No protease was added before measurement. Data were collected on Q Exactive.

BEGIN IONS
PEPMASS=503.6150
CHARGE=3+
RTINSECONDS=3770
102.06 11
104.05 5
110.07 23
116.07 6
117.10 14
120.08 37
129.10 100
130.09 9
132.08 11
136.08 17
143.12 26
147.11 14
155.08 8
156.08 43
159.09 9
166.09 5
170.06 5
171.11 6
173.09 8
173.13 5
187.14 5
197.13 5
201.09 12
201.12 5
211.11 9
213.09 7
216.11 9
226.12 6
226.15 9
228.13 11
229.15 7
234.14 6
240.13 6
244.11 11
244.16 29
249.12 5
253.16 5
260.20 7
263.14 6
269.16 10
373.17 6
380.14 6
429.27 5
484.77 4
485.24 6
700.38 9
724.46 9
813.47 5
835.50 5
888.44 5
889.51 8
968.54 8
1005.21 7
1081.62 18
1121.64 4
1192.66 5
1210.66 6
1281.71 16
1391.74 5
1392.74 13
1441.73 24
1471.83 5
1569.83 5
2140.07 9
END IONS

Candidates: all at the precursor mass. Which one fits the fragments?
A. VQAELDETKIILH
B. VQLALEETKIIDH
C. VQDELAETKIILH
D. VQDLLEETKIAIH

Selected: A, VQAELDETKIILH.

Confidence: confident, 99%
Fragment ions: y1+ +H (156.08), y2+ +L (269.16), y6+ (724.46), y8+ +DE (968.54), y8++ (484.77), y9+ +L (1081.62), y10+ +E (1210.66), y11+ +A (1281.71), b2+ +VQ (228.13), y7-H2O+ (835.50), y10-H2O+ (1192.66), y12-H2O+ (1391.74), y12-NH3+ (1392.74), b2-NH3+ (211.11), immonium E (102.06), immonium H (110.07)